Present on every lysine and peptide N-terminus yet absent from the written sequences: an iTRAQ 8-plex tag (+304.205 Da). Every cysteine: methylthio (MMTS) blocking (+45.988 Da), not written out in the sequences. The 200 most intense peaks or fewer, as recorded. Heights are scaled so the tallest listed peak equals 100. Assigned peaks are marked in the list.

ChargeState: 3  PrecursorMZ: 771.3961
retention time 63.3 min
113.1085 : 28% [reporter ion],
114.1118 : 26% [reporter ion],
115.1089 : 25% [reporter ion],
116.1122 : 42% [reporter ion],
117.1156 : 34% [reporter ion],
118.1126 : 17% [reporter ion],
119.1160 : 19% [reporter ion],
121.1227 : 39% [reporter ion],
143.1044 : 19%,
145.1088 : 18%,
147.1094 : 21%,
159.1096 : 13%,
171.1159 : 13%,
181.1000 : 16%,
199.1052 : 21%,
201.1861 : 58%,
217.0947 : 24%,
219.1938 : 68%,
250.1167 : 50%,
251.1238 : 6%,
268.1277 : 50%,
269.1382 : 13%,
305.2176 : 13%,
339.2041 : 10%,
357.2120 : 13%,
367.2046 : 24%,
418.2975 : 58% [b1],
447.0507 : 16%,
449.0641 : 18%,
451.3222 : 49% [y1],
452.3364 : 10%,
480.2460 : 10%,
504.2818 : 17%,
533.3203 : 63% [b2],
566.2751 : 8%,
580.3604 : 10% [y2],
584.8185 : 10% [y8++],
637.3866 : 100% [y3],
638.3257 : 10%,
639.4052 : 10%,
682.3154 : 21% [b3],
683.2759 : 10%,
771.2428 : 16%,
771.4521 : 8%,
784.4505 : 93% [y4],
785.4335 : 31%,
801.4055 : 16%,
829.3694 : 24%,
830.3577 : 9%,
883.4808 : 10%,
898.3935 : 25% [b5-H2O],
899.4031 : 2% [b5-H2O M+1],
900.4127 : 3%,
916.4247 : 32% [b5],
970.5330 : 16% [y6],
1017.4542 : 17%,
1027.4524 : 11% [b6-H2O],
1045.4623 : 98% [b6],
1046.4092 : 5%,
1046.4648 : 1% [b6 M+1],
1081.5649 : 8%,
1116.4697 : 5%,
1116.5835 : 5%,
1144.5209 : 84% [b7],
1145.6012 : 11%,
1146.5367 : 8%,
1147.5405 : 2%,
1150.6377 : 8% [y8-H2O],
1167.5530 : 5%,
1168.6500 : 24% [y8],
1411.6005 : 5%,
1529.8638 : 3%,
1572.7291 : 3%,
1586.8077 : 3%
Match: IDCFSEVPTSVFGEK, confident
Modifications: only the fixed ones
Calculated mass: 2311.1690 Da
Share of listed intensity explained: 55%
Bonds covered: 11 of 14
From protein: Nucleolar protein 56 (NOP56, O00567)
Organism: Homo sapiens
Neutral mass: 2311.166 Da

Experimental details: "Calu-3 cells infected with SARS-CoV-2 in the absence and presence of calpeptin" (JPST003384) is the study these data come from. Sample organism: Homo sapiens. The sample: strain: Calu-3; material: cells. Cleaved with trypsin. Analysis was carried out on TripleTOF 5600.